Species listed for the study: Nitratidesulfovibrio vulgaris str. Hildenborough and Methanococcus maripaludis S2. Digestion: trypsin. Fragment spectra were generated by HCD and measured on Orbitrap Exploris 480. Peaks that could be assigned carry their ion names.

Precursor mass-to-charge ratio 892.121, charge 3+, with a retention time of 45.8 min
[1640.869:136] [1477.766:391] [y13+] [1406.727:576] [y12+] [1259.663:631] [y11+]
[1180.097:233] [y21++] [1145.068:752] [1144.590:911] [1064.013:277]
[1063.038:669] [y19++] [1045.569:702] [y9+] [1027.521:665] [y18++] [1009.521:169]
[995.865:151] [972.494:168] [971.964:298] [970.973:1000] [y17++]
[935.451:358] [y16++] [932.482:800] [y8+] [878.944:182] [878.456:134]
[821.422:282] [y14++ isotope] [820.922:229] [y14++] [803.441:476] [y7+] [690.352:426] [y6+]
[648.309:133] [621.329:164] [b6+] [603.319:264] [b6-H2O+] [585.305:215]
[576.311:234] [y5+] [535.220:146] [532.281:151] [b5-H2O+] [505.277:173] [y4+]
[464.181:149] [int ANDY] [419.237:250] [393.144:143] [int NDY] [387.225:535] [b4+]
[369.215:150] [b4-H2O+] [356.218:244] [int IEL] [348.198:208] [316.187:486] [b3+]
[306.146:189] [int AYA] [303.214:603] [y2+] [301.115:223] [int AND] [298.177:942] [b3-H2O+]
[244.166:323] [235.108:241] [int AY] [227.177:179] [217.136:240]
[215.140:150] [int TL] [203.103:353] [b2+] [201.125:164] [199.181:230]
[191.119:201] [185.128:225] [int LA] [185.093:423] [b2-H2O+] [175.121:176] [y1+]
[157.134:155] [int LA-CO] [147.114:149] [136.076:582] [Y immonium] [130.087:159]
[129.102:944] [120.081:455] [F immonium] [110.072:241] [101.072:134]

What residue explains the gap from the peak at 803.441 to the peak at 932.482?
The residue mass of glutamate (E) is 129.043, which matches the gap of 129.041.

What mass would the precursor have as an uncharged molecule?
Taking the proton mass 1.00728 off the m/z and then multiplying by 3 gives 2673.341 Da.

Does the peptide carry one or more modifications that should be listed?
No reportable modification.

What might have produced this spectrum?
  TTLAYAIANDYAFDVIELNASDKR (very high, 99%)

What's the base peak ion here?
m/z 970.973 is due to y17++, that is, the last 17 residues (ANDYAFDVIELNASDKR), charge 2+.

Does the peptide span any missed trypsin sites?
The peptide has 1, after K23.

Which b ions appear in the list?
b2, b3, b4 and b6.